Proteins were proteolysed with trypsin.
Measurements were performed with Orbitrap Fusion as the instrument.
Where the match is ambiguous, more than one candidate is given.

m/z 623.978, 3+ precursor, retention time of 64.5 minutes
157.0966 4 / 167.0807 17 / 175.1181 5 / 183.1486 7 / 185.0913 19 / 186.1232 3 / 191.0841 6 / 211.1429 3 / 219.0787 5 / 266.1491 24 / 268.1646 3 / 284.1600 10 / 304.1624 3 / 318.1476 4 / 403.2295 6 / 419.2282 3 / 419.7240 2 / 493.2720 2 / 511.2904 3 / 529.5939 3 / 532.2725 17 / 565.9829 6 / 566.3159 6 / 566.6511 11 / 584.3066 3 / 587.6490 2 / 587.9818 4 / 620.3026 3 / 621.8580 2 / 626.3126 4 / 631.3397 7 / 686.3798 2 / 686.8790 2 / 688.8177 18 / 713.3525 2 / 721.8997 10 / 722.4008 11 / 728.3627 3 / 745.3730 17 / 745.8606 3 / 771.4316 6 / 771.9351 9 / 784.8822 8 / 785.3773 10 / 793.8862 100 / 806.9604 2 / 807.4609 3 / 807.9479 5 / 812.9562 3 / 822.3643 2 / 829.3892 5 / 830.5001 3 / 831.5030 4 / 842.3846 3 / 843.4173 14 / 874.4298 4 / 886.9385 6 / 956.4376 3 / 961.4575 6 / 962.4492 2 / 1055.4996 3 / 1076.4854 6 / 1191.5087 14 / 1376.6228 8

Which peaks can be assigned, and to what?
y1 175.1181 | y2 304.1624 | y3 403.2295 | y4 532.2725 | y5 631.3397 | y6 745.3730 | y7 874.4298 | y8 961.4575 | y9 1076.4854 | y10 1191.5087 | y12 1376.6228 | y12^2+ 688.8177 | y14^2+ 793.8862 | y14^3+ 529.5939 | y15^2+ 843.4173 | y16^2+ 886.9385 | b2 185.0913 | b3 284.1600 | b12^2+ 620.3026 | y6-NH3 728.3627 | y14-H2O^2+ 784.8822 | y14-NH3^2+ 785.3773 | b2-H2O 167.0807 | b3-H2O 266.1491 | a2 157.0966 | internal PI-CO 183.1486 | internal GK 186.1232 | internal PI 211.1429 | internal PIG 268.1646 | internal PIGKD 511.2904 | internal PIGKDD 626.3126

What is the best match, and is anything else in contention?
PSVPIGKDDSENVEVER
Estimated confidence: 0.99